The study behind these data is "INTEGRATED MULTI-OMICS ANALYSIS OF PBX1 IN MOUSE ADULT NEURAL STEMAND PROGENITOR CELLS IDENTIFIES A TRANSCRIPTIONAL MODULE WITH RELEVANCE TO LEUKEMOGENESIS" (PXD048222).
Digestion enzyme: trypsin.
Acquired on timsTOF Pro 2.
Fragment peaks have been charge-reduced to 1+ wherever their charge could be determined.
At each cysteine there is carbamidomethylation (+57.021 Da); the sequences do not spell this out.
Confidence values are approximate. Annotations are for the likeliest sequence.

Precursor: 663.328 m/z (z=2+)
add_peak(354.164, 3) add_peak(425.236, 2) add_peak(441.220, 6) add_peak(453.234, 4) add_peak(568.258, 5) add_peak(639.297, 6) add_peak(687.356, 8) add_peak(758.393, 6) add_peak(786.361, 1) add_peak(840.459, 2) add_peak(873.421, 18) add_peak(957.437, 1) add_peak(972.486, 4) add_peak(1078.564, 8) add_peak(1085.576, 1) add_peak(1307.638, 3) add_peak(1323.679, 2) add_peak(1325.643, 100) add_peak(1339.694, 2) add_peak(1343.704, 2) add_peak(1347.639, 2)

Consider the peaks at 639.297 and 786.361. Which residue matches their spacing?
A residue mass of 147.068, that of phenylalanine (F), matches the observed gap of 147.064.

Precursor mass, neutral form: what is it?
Neutral mass: 1324.641 Da; formula: (m/z − 1.00728) × 2.

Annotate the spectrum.
1325.64 -> parent; 873.42 -> y7; 687.36 -> y5; 758.39 -> y6; 441.22 -> y3; 639.30 -> b6; 568.26 -> b5; 972.49 -> y8; 453.23 -> b4; 354.16 -> b3; 425.24 -> a4; 786.36 -> b7; 1085.58 -> y9

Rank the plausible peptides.
[-17.0265]-QELVDAFVEHR
How sure: very strong, 99%
Alternative assignments: none

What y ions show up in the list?
y3, y5, y6, y7, y8 and y9.

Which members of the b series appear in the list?
b3, b4, b5, b6 and b7.

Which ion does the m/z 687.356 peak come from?
The m/z 687.356 peak is y5, meaning the last 5 residues (FVEHR), charge 1+.

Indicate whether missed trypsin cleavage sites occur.
None were missed.